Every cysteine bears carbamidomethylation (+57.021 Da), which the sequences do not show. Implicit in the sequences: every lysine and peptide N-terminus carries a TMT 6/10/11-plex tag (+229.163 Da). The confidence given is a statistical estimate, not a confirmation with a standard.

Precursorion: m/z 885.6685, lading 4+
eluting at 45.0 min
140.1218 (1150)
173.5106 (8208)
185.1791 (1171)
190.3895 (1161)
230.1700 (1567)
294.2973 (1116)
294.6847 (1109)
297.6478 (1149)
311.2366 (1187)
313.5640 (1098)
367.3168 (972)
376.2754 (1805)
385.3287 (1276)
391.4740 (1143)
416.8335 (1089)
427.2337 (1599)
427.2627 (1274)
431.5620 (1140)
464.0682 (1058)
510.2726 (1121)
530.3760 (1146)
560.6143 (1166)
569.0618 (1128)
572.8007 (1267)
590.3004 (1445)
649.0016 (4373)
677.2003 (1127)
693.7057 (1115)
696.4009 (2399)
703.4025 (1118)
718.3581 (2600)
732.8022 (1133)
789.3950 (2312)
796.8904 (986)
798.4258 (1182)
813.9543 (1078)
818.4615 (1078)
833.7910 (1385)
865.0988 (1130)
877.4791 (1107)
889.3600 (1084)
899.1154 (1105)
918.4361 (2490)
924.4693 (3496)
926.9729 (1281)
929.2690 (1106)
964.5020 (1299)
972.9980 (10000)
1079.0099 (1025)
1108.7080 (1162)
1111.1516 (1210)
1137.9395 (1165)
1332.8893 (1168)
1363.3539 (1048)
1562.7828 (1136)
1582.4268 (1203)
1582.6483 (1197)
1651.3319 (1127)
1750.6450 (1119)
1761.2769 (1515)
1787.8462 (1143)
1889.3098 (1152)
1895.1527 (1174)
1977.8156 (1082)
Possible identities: {"GSSEQAESDNM[+15.9949]DVPPEDDSKEGAGEQK": "90%"}
Modifications: oxidation on M11
Monoisotopic mass: 3538.6462 Da
Mass error: -0.4 ppm
Cleavages seen: 9 of 26
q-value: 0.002
Source protein: Interleukin enhancer-binding factor 3 (ILF3, Q12906)
Position in protein: 55-81
Neutral mass: 3538.645 Da
Order not shown by the fragments: G1-E4, S8-V13, P15-D18, S19-E21, G22-Q26
Labelled peaks:
972.9980 → y14++
649.0016 → y14+++
924.4693 → y13++
718.3581 → b5
918.4361 → b7
696.4009 → y9++
789.3950 → b6
376.2754 → y1
230.1700 → whole tag
590.3004 → b4
818.4615 → y6

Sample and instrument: The sample under study is from Homo sapiens. Experimental condition: material: pituitary tumour tissue; clinical group: non-functioning pituitary tumour; extract: TiO2 phosphopeptide enrichment; tmt channels: non-invasive/non-recurrent (126), invasive (127, 129), recurrent (130); fraction: bRPLC fraction 4. Digest: trypsin. Acquisition: HCD on LTQ Orbitrap.